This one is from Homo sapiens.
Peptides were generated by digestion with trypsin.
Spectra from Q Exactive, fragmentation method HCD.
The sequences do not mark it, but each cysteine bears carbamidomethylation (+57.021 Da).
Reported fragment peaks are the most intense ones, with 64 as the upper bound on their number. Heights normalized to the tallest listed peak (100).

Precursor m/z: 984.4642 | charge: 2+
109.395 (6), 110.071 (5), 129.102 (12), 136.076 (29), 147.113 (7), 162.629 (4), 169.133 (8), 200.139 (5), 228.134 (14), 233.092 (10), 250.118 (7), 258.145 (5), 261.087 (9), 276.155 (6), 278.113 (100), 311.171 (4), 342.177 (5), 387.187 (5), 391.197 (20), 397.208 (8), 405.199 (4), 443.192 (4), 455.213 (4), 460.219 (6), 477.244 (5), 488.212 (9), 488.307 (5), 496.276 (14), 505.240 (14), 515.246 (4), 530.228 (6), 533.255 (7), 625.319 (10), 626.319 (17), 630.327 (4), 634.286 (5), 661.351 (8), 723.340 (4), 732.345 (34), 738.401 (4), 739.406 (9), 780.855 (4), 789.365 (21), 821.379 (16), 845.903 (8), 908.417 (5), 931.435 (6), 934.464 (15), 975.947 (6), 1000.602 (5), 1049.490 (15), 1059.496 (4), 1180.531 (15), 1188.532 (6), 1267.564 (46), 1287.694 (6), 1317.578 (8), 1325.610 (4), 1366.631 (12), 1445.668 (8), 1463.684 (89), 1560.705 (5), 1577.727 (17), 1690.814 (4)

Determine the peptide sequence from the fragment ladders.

A neutral mass of 1966.914 Da follows from the precursor at m/z 984.4642 with charge 2+.

y ladder as read from the C-terminus, with water plus a proton (19.018) as the base:
y1 147.113: +128.095 = K
y2 276.155: +129.042 = E
y3 405.199: +129.044 = E
y4 533.255: +128.056 = Q
y5 661.351: +128.096 = K
y6 821.379: +160.028 = C(+57.02)
y7 934.464: +113.085 = L/I
y8 1049.490: +115.026 = D
y9 1180.531: +131.041 = M
y10 1267.564: +87.033 = S
y11 1366.631: +99.067 = V
y12 1463.684: +97.053 = P
y13 1577.727: +114.043 = N
y14 1690.814: +113.087 = L/I
Whole peptide (MH+) minus the last y ion: 277.11 = perhaps N + Y (order unknown)

The b ions, taken from the N-terminus, build up from a proton (1.007):
b2 278.113: +277.106 = perhaps N + Y (order unknown)
b3 391.197: +113.084 = L/I
b4 505.240: +114.043 = N

That gives <277.106>LNPVSMDLCKQEEK; these steps do not settle the rest. Any L could be I.

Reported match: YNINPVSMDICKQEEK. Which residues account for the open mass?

YN weighs 277.106, for the gap of 277.106.
The peptide's calculated mass is 1966.913 Da.

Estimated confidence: secure, 99%
Fragment matches:
y1-H2O+ 129.102
Y immonium 136.076
y1+ 147.113
int. NI-CO 200.139
int. NI 228.134
a2+ 250.118
y2-H2O+ 258.145
b2-NH3+ 261.087
y2+ 276.155
b2+ 278.113
int. NPV 311.171
int. NIN 342.177
y3-H2O+ 387.187
b3+ 391.197
y3+ 405.199
a4+ 477.244
b4-NH3+ 488.212
b4+ 505.240
y4-H2O+ 515.246
int. PVSMD 530.228
y4+ 533.255
y10++ 634.286
y5+ 661.351
y12-H2O++ 723.340
y12++ 732.345
y13-NH3++ 780.855
y13++ 789.365
y6+ 821.379
y14++ 845.903
y7+ 934.464
precursor-NH3++ 975.947
y8+ 1049.490
y9+ 1180.531
y10+ 1267.564
y11+ 1366.631
y12-H2O+ 1445.668
y12+ 1463.684
y13-NH3+ 1560.705
y13+ 1577.727
y14+ 1690.814